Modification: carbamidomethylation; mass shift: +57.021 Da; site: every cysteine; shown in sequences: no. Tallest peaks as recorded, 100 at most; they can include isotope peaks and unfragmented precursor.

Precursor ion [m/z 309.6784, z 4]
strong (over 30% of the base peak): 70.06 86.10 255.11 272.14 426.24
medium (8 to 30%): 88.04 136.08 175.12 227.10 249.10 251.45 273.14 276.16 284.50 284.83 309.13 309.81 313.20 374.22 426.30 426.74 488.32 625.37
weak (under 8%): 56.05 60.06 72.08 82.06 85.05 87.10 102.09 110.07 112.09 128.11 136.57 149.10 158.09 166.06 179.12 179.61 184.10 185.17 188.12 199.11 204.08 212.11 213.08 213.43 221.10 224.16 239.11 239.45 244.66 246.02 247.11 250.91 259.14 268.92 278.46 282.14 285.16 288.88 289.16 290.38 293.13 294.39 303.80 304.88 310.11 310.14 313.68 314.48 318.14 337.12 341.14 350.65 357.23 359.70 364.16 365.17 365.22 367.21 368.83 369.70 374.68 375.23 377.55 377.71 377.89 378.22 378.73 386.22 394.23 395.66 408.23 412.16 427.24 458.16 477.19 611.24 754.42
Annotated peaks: imm. L/I = 86.10 | b2 = 272.14 | b2-NH3 = 255.11 | y7²⁺ = 426.24 | imm. P = 70.06 | y7²⁺ 13C = 426.74 | y5²⁺ = 313.20 | y4 = 488.32 | internal PE = 227.10 | y9³⁺ = 374.22 | y7³⁺ = 284.50 | y2 = 276.16 | y1 = 175.12 | b2 13C = 273.14 | y7³⁺ 13C = 284.83 | a1 = 88.04 | y5 = 625.37 | y3-H2O²⁺ = 179.12 | y7³⁺ 13C2 = 285.16 | imm. V = 72.08 | internal PE-CO = 199.11 | a3 = 357.23 | y3²⁺ = 188.12 | y2-NH3 = 259.14 | y7²⁺ 13C2 = 427.24 | y4²⁺ = 244.66 | y3 = 375.23 | y6 = 754.42 | imm. H = 110.07 | imm. R-NH3 = 112.09 | y1-NH3 = 158.09 | b2²⁺ = 136.57 | b3-H2O²⁺ = 184.10 | b6²⁺ = 374.68 | y6²⁺ = 377.71 | b3-H2O = 367.21
Interpretation: DRIPEHLVTR (secure, 99%)
PTMs: none
Formula: C53H90N18O16
Precursor mass error: +5.1 ppm
Share of listed intensity explained: 59%
Bonds covered: 9 of 9
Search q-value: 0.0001
Observed mass: 1234.684 Da
Order not shown by the fragments: none

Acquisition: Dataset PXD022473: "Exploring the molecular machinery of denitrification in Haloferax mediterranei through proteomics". The sample derives from Haloferax mediterranei ATCC 33500. Recorded for this sample: strain: R-4 (ATCC 33500); material: membrane fraction (detergent micelles); genotype: wild type; treatment: anaerobic with 50 mM nitrate (denitrifying); time: 6 days anaerobic incubation; medium: 20% salt water with 0.5% yeast extract; extract: Triton X-100 solubilised membrane proteins; method: reversed-phase peptide LC, positive ESI QTOF, Auto MS/MS. Proteins were digested with trypsin. These are CID spectra.